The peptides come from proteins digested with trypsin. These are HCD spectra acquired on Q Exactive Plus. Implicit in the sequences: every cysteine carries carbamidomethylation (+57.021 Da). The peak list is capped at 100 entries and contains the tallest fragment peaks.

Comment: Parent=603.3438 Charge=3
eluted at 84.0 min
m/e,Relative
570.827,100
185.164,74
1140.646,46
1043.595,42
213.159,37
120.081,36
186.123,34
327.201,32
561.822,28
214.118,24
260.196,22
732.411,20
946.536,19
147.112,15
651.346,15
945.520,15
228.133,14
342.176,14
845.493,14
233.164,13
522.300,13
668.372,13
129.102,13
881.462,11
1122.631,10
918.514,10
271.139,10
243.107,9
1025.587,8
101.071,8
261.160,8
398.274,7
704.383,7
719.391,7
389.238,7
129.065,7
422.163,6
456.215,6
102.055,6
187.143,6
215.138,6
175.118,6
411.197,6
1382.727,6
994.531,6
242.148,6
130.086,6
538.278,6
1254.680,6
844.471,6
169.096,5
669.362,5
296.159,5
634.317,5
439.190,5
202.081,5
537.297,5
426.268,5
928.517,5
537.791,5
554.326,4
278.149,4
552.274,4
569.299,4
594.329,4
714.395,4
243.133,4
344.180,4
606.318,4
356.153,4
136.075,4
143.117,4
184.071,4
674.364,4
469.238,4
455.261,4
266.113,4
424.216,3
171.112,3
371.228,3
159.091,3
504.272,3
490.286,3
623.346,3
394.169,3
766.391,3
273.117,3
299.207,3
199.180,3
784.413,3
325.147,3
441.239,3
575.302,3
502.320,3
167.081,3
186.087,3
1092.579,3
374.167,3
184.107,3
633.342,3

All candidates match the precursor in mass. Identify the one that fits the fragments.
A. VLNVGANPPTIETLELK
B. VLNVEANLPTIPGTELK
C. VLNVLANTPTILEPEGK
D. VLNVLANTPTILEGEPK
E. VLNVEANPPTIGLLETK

A.

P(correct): 0.99
Fragment ions:
147.112  y1
260.196  y2
389.238  y3
502.320  y4
732.411  y6
845.493  y7
946.536  y8
1043.595  y9
522.300  y9^2+
1140.646  y10
570.827  y10^2+
1254.680  y11
213.159  b2
327.201  b3
426.268  b4
554.326  b6
668.372  b7
129.102  y1-H2O
130.086  y1-NH3
371.228  y3-H2O
714.395  y6-H2O
1025.587  y9-H2O
1122.631  y10-H2O
561.822  y10-H2O^2+
537.297  b6-NH3
651.346  b7-NH3
844.471  b9-H2O
185.164  a2
299.207  a3
398.274  a4
101.071  internal GA-CO
129.065  internal GA
186.087  internal AN
186.123  internal NV-CO
187.143  internal TI-CO
214.118  internal NV
215.138  internal TI
228.133  internal LN
243.107  internal GAN
243.133  internal IE
271.139  internal NVG
278.149  internal PPT-H2O
296.159  internal PPT
342.176  internal NVGA
344.180  internal TIE
102.055  imm(E)